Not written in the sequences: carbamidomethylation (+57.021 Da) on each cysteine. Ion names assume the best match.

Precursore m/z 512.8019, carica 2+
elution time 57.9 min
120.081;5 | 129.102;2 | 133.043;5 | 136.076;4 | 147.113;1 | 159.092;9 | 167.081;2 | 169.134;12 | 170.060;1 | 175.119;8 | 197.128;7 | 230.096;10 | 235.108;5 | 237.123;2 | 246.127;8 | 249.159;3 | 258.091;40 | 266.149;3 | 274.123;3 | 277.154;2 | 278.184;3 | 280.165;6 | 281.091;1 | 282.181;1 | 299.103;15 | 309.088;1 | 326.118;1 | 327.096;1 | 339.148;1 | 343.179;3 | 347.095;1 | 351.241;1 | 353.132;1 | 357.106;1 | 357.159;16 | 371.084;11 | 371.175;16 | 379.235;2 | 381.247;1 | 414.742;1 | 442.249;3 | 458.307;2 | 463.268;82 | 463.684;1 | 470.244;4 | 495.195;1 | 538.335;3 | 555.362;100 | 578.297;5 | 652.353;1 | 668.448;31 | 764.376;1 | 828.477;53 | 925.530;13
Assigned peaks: 175.119 -> y1, 458.307 -> y4, 555.362 -> y5, 278.184 -> y5++, 668.448 -> y6, 828.477 -> y7, 414.742 -> y7++, 925.530 -> y8, 463.268 -> y8++, 197.128 -> b2, 357.159 -> b3, 470.244 -> b4, 538.335 -> y5-NH3, 339.148 -> b3-H2O, 169.134 -> a2, 442.249 -> a4, 230.096 -> internal-PC-CO, 246.127 -> internal-CI-CO, 258.091 -> internal-PC, 274.123 -> internal-CI, 282.181 -> internal-IPA, 371.175 -> internal-PCI, 381.247 -> internal-PALV, 652.353 -> internal-PCIPAL, 133.043 -> immonium C(cam)
Possible sequences:
1. VPCIPALVR: 99%
Formula: C46H81N13O11S; Precursor mass error: -0.7 ppm; Matched intensity: 82%; Cleavages seen: 6 of 8; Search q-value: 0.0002; Neutral mass: 1023.589 Da; Stretches of unproven order: A6-V8

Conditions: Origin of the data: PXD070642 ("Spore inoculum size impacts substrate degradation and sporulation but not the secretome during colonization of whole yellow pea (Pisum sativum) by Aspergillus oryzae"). Organisms in this study: Lathyrus oleraceus and Aspergillus oryzae RIB40. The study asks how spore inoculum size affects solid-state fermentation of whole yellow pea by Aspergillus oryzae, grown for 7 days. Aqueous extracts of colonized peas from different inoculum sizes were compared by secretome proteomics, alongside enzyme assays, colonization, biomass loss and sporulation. enzyme=trypsin. Spectra were acquired on Orbitrap Exploris 480.